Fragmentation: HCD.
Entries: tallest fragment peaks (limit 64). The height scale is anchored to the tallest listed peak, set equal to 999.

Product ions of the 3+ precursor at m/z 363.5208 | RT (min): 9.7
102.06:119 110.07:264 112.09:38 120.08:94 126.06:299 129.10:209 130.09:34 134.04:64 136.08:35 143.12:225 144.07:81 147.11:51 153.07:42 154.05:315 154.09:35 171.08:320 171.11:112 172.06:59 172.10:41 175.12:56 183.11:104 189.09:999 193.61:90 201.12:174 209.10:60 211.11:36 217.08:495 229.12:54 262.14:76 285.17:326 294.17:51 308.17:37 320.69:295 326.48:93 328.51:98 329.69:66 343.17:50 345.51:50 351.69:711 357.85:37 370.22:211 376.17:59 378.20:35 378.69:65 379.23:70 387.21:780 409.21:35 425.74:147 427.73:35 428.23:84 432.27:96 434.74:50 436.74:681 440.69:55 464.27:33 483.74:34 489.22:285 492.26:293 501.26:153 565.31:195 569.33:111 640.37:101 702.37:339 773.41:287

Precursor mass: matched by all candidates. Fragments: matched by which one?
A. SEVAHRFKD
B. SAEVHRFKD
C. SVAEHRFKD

Answer A: SEVAHRFKD. Matched ions (b and y): 11 for A, 7 for B and 7 for C.

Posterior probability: 0.99
Ions assigned: Imm-E at 102.06, Imm-H at 110.07, Imm-R-NH3 at 112.09, Imm-F at 120.08, y1 at 134.04, int VA-CO at 143.12, int VA at 171.11, a2 at 189.09, int EV-CO at 201.12, int AH at 209.10, int EV-H2O at 211.11, b2 at 217.08, int EV at 229.12, y2 at 262.14, int VAH at 308.17, y5-NH3²⁺ at 343.17, y5²⁺ at 351.69, parent-NH3³⁺ at 357.85, y6-H2O²⁺ at 378.20, y6-NH3²⁺ at 378.69, y6²⁺ at 387.21, y3 at 409.21, y7-H2O²⁺ at 427.73, y7-NH3²⁺ at 428.23, int RFK at 432.27, y7²⁺ at 436.74, int VAHR at 464.27, y8-H2O²⁺ at 492.26, y8²⁺ at 501.26, y4 at 565.31, int HRFK at 569.33, y5 at 702.37, y6 at 773.41